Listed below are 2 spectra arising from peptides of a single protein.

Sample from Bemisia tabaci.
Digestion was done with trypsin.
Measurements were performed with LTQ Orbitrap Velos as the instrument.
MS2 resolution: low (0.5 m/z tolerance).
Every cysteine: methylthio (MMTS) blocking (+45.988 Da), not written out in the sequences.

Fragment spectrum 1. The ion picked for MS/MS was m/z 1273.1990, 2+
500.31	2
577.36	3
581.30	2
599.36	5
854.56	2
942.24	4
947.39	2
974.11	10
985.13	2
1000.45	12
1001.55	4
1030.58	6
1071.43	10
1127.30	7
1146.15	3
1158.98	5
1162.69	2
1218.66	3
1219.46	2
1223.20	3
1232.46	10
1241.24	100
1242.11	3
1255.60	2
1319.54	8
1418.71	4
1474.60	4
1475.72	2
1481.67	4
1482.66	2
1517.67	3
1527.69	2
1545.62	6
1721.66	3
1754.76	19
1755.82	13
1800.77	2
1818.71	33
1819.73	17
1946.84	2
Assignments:
- y17, 1818.71
- y17 13C, 1819.73
- y9, 1000.45
- y10, 1071.43
- y18^2, 974.11
- y12, 1319.54
- b11, 1127.30
- b15, 1545.62
- y19^2, 1030.58
- y22^2, 1158.98
- b6, 599.36
- y9 13C, 1001.55
- b14, 1474.60
- y13, 1418.71
- y11, 1218.66
- y16, 1721.66
- b14 13C, 1475.72
- y18, 1946.84
- b6-H2O, 581.30
- b15-H2O, 1527.69
- y17-H2O, 1800.77
Assignment: VETGVIKPGM[Oxidation]VVTFAPVNLTTEVK, 98%

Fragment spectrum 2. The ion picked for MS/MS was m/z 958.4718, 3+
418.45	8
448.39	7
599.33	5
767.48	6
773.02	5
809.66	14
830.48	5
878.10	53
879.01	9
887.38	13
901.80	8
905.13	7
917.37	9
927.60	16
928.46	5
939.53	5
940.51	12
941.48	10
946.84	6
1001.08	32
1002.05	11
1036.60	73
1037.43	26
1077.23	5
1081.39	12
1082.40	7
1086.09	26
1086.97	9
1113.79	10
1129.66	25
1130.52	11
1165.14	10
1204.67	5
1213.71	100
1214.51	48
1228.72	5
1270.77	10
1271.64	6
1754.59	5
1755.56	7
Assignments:
- y23^2, 1213.71
- y19^2, 1036.60
- y16^2, 878.10
- y18^2, 1001.08
- y20^2, 1086.09
- y21^2, 1129.66
- y17^2 or b18^2, 927.60
- y23^3, 809.66
- y8-H2O, 887.38
- y22^2, 1165.14
- y24^2, 1270.77
- y4, 418.45
- y25^3, 901.80
- y16 13C, 1755.56
- b4, 448.39
- y16, 1754.59
- b6-NH3, 599.33
- y23-H2O^2, 1204.67
- b23^2, 1228.72
- y14^2, 773.02
- b16^2, 830.48
Assignment: IGYNPASVAFVPISGWHGDNMLEPSSK, 99%

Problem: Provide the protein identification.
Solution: Elongation factor 1-alpha (BEMITA_LOCUS5462, A0A9P0F055).

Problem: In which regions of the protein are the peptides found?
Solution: IGYNPASVAFVPISGWHGDNMLEPSSK (181-207), VETGVIKPGMVVTFAPVNLTTEVK (267-290).

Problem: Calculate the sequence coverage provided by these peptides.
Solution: Residue count: 51 covered of 476 total (11%).